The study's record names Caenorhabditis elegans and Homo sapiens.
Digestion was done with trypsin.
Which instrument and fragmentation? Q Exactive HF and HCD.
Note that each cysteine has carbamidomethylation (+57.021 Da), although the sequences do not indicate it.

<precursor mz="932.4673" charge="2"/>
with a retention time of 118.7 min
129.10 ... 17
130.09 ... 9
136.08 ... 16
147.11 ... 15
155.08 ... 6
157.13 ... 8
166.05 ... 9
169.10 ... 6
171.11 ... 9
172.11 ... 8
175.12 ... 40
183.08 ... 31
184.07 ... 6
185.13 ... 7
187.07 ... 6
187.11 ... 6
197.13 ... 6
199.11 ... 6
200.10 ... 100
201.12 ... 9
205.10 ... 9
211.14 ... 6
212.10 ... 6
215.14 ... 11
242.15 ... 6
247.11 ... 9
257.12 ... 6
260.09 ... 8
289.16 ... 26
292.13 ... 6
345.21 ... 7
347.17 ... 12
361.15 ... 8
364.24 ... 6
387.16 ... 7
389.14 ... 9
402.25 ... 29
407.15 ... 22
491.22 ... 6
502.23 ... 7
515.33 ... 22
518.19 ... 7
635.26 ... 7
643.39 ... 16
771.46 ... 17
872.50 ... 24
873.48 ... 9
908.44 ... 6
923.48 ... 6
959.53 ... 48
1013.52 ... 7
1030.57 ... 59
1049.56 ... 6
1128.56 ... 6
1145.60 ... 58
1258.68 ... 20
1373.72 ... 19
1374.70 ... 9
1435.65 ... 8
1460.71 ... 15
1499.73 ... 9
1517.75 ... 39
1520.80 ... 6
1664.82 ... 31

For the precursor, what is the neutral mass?
1862.920 Da, i.e. (m/z − 1.00728) × 2.

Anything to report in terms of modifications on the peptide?
No reportable modification.

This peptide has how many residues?
17 residues long.

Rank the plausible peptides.
- AQFGSDLDASTQQLLNR | 0.99

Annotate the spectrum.
175.12 = y1, 289.16 = y2, 402.25 = y3, 515.33 = y4, 643.39 = y5, 771.46 = y6, 872.50 = y7, 959.53 = y8, 1030.57 = y9, 1145.60 = y10, 1258.68 = y11, 1373.72 = y12, 1460.71 = y13, 1517.75 = y14, 1664.82 = y15, 200.10 = b2, 347.17 = b3, 491.22 = b5, 1013.52 = y9-NH3, 1128.56 = y10-NH3, 1499.73 = y14-H2O, 183.08 = b2-NH3, 387.16 = b4-NH3, 172.11 = a2, 187.07 = internal DA, 205.10 = internal FG, 242.15 = internal QL, 257.12 = internal QQ, 260.09 = internal GSD, 292.13 = internal FGS, 407.15 = internal FGSD

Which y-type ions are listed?
y1, y2, y3, y4, y5, y6, y7, y8, y9, y10, y11, y12, y13, y14 and y15.

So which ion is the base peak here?
The ion observed at m/z 200.10 is b2. It represents the first 2 residues (AQ), charge 1+.

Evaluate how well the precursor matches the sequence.
Error in ppm: +4.2 (calculated m/z 932.4634).